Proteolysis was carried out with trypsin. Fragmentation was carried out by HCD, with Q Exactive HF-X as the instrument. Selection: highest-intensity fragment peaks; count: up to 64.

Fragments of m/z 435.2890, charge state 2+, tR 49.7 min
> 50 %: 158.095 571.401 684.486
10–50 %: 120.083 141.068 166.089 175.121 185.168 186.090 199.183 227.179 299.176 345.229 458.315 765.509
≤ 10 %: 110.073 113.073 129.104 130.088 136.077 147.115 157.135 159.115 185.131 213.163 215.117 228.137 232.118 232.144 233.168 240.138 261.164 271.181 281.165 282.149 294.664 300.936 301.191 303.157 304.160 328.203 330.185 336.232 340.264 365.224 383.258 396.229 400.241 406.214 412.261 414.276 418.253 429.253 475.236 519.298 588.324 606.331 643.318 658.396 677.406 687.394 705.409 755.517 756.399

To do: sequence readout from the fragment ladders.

The precursor's neutral mass is 868.563 Da, given m/z 435.2890 and charge 2+.

y ladder, read from the C-terminal end, beginning with water plus a proton (19.018):
y1 175.121: +156.103 = R
y2 232.144: +57.023 = G
y3 345.229: +113.085 = L/I
y4 458.315: +113.086 = L/I
y5 571.401: +113.086 = L/I
y6 684.486: +113.085 = L/I
y7 755.517: +71.031 = A
Between the last y ion and the whole peptide (MH+): 114.05 = N

Reading from the N-terminal end, the b series starts at a proton (1.007):
b2 186.090: +185.083 = perhaps A + N, or G + Q (order unknown)
b3 299.176: +113.086 = L/I
b4 412.261: +113.085 = L/I

The matched peptide is NAILILGR, calculated mass 868.549 Da. These steps cannot tell L from I.

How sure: very strong, 99%
Matched peaks: 157.135 = internal-AI-CO; 158.095 = a2; 175.121 = y1; 185.131 = internal-AI; 186.090 = b2; 199.183 = internal-IL-CO; 215.117 = y2-NH3; 227.179 = internal-IL; 232.144 = y2; 271.181 = a3; 281.165 = b3-H2O; 282.149 = b3-NH3; 299.176 = b3; 328.203 = y3-NH3; 340.264 = internal-ILI; 345.229 = y3; 412.261 = b4; 458.315 = y4; 571.401 = y5; 684.486 = y6; 755.517 = y7